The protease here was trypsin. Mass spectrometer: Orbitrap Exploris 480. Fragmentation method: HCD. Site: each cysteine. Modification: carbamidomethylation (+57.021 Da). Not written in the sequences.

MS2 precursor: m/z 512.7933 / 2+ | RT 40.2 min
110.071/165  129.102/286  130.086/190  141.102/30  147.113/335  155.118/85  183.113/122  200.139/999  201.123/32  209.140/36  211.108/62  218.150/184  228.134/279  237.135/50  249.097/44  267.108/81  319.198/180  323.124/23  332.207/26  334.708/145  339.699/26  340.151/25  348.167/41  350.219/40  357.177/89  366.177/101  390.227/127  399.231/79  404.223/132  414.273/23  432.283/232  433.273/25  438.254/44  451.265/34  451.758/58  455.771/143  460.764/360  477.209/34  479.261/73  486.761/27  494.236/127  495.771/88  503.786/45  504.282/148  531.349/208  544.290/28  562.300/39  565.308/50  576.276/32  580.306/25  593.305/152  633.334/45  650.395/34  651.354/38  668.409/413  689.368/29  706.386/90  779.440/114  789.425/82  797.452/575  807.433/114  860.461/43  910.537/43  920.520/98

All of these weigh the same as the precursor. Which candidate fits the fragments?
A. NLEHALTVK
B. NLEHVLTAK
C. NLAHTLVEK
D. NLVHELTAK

NLEHVLTAK, labeled B. Looking at matched b and y ions, we get 11 for A, 18 for B, 6 for C and 13 for D.

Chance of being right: 99%
Assigned peaks: 147.113 y1; 218.150 y2; 319.198 y3; 432.283 y4; 531.349 y5; 668.409 y6; 334.708 y6++; 797.452 y7; 399.231 y7++; 910.537 y8; 455.771 y8++; 228.134 b2; 357.177 b3; 494.236 b4; 593.305 b5; 706.386 b6; 807.433 b7; 404.223 b7++; 129.102 y1-H2O; 130.086 y1-NH3; 201.123 y2-NH3; 414.273 y4-H2O; 650.395 y6-H2O; 779.440 y7-H2O; 390.227 y7-H2O++; 211.108 b2-NH3; 340.151 b3-NH3; 477.209 b4-NH3; 576.276 b5-NH3; 689.368 b6-NH3; 789.425 b7-H2O; 860.461 b8-H2O; 200.139 a2; 565.308 a5; 503.786 p-H2O++; 504.282 p-NH3++; 209.140 int HV-CO; 237.135 int HV; 249.097 int EH-H2O; 267.108 int EH; 348.167 int EHV-H2O; 350.219 int HVL; 366.177 int EHV; 451.265 int HVLT; 479.261 int LEHV; 110.071 Imm-H